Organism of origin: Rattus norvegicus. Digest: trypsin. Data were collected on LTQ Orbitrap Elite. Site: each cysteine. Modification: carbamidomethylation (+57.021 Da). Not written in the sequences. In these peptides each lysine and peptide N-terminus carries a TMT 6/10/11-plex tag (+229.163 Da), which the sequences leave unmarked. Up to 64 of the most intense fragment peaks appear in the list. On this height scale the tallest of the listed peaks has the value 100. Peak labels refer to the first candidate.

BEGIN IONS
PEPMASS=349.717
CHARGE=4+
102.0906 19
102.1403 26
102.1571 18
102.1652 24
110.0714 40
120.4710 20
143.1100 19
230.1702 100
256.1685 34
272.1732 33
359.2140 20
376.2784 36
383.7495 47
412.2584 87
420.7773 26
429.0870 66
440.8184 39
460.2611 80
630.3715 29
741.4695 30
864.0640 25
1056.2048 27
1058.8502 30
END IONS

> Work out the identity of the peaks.
230.1702: intact tag
412.2584: y(5)++
460.2611: b(2)
383.7495: y(4)++
110.0714: imm(H)
256.1685: y(4)+++
272.1732: y(2)
630.3715: b(4)
359.2140: b(1)

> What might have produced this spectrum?
ETLGHKPR
ID confidence: confident, 99%

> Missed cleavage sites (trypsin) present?
No.

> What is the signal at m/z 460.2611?
m/z 460.2611 is b(2): the first 2 residues (ET), charge 1+.

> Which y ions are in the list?
y2, y4 and y5.

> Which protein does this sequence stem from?
dolichyl-diphosphooligosaccharide--protein glycotransferase (Stt3b, A0ABK0L9F4), residues 777 to 784.